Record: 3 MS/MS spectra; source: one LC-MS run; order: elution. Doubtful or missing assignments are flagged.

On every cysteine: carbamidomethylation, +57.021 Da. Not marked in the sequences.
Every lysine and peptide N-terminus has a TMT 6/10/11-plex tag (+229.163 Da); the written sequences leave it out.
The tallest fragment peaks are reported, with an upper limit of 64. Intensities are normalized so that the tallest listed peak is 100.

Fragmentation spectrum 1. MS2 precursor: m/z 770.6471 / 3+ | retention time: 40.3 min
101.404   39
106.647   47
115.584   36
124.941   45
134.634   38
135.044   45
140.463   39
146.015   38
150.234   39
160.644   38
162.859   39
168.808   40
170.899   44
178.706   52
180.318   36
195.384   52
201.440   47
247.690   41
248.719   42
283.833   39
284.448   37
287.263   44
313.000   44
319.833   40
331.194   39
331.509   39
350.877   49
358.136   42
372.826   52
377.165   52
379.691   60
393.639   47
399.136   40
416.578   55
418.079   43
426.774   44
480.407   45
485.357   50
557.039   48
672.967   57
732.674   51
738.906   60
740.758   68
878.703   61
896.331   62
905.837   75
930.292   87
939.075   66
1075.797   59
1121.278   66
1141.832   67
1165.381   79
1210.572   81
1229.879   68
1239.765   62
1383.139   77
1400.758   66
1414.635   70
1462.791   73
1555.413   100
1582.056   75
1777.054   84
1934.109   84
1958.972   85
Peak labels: none made
What it could be: unassigned

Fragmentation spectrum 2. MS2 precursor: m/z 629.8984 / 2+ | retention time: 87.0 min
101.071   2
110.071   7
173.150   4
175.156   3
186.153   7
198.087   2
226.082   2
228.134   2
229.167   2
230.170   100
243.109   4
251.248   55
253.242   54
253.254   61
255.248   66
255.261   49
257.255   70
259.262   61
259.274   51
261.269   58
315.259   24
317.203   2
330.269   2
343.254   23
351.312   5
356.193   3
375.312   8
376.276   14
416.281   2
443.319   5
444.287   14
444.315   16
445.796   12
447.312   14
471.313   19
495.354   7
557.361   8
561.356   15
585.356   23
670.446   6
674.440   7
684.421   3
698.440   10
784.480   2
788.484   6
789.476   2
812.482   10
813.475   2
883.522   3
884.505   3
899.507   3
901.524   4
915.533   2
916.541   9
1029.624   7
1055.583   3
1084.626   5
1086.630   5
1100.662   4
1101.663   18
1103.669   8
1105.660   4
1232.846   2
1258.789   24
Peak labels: {"y1 +K": 376.28, "y2 +A": 447.31, "y3 +N": 561.36, "y4 +L": 674.44, "y5 +N": 788.48, "y6 +Q": 916.54, "b1 +L": 343.25, "b2 +Q": 471.31, "b3 +N": 585.36, "b4 +L": 698.44, "b5 +N": 812.48, "b6 +A": 883.52, "y6-NH3": 899.51, "a1": 315.26, "a2": 443.32, "a3": 557.36, "a4": 670.45, "p": 1258.79, "immonium Q": 101.07, "whole tag": 230.17}
What it could be:
1. LQNLNAK (0.90)
Mods: only the fixed ones
Formula: C50[13C]8H101N13[15N]2O15
Calculated monoisotopic mass: 1257.7811 Da
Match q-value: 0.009
Protein: very-long-chain enoyl-CoA reductase (MGAL_10B072450, A0A8B6GZ97)
Residues: 54-60
Organism: Mytilus galloprovincialis

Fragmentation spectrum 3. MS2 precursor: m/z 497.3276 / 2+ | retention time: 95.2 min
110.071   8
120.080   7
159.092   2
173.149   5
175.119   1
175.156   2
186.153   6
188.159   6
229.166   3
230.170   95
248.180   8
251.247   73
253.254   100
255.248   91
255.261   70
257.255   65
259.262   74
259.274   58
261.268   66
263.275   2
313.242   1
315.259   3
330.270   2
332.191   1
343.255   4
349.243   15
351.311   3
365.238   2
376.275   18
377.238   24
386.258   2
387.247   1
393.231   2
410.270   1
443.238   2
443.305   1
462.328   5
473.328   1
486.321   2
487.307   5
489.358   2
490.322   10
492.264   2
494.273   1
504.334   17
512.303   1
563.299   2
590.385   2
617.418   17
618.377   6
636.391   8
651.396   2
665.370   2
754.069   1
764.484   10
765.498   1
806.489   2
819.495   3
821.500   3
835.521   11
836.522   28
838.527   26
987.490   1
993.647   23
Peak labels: none made
What it could be: no confident match

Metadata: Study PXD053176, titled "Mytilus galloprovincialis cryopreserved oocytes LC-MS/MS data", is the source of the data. Sample species: Mytilus galloprovincialis. Sample conditions: material: oocytes; multiplexed conditions: seawater control, DMSO 1.5 M, ethylene glycol 1.5 M, each cryoprotectant with flash freezing or monitored slow freezing; fraction: 7. Proteins were cut into peptides with trypsin. These spectra were measured on LTQ Orbitrap Elite.